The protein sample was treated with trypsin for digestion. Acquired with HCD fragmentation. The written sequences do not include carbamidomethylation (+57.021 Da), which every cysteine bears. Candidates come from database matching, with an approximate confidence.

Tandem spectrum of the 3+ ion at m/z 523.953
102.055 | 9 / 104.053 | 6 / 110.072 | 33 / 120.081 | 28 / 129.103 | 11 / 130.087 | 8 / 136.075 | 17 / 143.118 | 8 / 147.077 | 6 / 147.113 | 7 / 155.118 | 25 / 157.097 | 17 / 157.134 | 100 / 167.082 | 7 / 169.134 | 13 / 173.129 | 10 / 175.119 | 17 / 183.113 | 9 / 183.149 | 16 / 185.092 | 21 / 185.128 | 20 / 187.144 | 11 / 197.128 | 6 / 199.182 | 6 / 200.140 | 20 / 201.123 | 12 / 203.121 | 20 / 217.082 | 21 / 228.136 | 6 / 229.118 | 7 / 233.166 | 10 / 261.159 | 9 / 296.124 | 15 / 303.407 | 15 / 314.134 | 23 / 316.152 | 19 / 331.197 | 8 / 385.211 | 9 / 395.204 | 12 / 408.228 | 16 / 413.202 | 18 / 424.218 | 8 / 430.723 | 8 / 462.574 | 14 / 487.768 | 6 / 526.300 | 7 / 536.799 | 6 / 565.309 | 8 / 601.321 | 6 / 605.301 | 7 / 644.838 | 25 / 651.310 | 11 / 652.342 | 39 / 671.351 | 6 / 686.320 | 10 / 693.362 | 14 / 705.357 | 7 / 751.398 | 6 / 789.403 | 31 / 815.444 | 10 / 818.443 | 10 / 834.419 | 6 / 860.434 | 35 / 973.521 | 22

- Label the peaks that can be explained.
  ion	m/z
y1	175.119
y4	565.309
y5	652.342
y6	789.403
y6++	395.204
y7	860.434
y7++	430.723
y8	973.521
y9++	536.799
y10++	601.321
y11++	644.838
y12++	693.362
b2	185.128
a2	157.134
internal PS-CO	157.097
internal PS-H2O	167.082
internal PS	185.092
internal NL-CO	200.140
internal EV-CO	201.123
internal SE	217.082
internal NL	228.136
internal EV	229.118
internal PSE-H2O	296.124
internal PSE	314.134
internal SEV	316.152
internal PSEV	413.202
Imm-E	102.055
Imm-H	110.072
Imm-Y	136.075

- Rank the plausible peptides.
  AIPSEVLAHSYNLR
Probability: 0.99